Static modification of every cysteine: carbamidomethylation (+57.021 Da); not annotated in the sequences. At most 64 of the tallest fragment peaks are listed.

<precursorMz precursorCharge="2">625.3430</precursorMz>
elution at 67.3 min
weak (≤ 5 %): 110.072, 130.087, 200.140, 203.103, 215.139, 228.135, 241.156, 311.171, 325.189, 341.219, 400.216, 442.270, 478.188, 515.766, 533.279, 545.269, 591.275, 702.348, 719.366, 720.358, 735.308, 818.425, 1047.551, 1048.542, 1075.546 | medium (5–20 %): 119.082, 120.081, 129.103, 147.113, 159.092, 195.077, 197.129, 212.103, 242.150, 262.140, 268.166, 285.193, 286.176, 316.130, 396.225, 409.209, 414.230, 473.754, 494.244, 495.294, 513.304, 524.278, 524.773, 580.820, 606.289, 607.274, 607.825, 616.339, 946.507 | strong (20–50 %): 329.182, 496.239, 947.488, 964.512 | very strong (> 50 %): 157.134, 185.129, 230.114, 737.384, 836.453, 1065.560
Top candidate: ALTQVLQSFDK
Match confidence: confident
Modified residues: none
Monoisotopic mass: 1248.6714 Da
Precursor mass error: +0.0 ppm
Share of listed intensity explained: 87%
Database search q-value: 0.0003
Protein match: Collagen alpha-6(VI) chain isoform X1 (LOC100535278, A0AC58H351)
Species: Danio rerio
Precursor neutral mass: 1248.671 Da
Order taken from the database: A1-L2, L6-Q7
Fragment ions:
120.081 immonium F
129.103 y1-H2O
130.087 y1-NH3
147.113 y1
157.134 a2
185.129 b2
197.129 internal-LT-H2O
200.140 internal-QV-CO
212.103 internal-TQ-H2O
215.139 internal-LT
228.135 internal-QV
230.114 internal-TQ
242.150 internal-LQ
262.140 y2
268.166 b3-H2O
286.176 b3
311.171 internal-TQV-H2O
329.182 internal-TQV
341.219 internal-QVL
396.225 b4-H2O
409.209 y3
442.270 internal-LTQV
473.754 y8-H2O++
495.294 b5-H2O
496.239 y4
513.304 b5
524.278 y9-H2O++
524.773 y9-NH3++
533.279 y9++
580.820 y10-H2O++
606.289 y5-H2O
607.274 y5-NH3
616.339 p-H2O++
719.366 y6-H2O
720.358 y6-NH3
737.384 y6
836.453 y7
946.507 y8-H2O
947.488 y8-NH3
964.512 y8
1047.551 y9-H2O
1048.542 y9-NH3
1065.560 y9

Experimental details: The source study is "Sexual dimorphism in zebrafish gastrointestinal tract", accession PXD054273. Sample: Danio rerio. GI tract homogenized in 1% SDS with sonication; proteins run ~2 cm into 12% SDS-PAGE, in-gel reduction, alkylation and trypsin digestion; peptides extracted with formic acid/acetonitrile; label-free LC-MS/MS on Q Exactive HF. Recorded for this sample: material: gastrointestinal tract. The digesting enzyme was trypsin. Fragmentation by HCD; spectra measured on Q Exactive HF.